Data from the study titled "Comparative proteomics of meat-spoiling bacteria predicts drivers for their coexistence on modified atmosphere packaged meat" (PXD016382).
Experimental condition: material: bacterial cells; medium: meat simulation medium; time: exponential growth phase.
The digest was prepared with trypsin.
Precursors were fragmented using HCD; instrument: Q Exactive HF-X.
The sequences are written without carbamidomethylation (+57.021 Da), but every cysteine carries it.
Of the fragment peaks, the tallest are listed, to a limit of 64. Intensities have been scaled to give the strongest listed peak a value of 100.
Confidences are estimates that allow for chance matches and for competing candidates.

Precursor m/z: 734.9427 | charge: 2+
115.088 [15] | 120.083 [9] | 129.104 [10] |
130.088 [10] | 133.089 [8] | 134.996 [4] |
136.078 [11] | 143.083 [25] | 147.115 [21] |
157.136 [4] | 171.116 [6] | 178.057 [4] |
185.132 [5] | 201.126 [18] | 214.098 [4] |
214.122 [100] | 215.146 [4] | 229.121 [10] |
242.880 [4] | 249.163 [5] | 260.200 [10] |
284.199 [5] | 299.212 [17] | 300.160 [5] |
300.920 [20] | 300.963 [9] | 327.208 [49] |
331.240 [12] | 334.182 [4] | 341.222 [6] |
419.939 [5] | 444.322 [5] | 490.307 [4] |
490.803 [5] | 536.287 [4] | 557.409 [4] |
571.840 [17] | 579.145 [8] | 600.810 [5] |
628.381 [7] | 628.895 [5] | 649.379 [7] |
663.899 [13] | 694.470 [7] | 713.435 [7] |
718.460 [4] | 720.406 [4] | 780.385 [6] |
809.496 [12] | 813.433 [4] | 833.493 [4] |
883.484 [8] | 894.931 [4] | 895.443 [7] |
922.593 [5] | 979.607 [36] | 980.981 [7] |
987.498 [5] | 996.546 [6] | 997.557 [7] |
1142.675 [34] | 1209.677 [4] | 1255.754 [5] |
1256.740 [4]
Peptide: [Carbamyl]-VALYGIDHLIALK
Assignment confidence: 85%
Modifications: carbamylation on the N-terminus
Calculated mass: 1467.8450 Da
Mass error: +17.6 ppm
Matched intensity: 70%
Bond coverage: 12 of 12
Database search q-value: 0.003
Measured neutral mass: 1467.871 Da
Identified fragments: 214.122 [b2] | 327.208 [b3] | 979.607 [y9] | 1142.675 [y10] | 143.083 [b1] | 147.115 [y1] | 201.126 [internal-ID-CO] | 571.840 [y10++] | 299.212 [a3] | 115.088 [a1] | 663.899 [y12++] | 809.496 [y7] | 331.240 [y3] | 136.078 [Imm-Y] | 129.104 [y1-H2O] | 130.088 [y1-NH3] | 260.200 [y2] | 229.121 [internal-ID] | 694.470 [y6] | 628.381 [y11++] | 171.116 [internal-GI] | 185.132 [internal-AL] | 922.593 [y8] | 444.322 [y4] | 1255.754 [y11] | 334.182 [internal-LYG] | 157.136 [internal-AL-CO] | 490.307 [y9++] | 557.409 [y5] | 1209.677 [b11]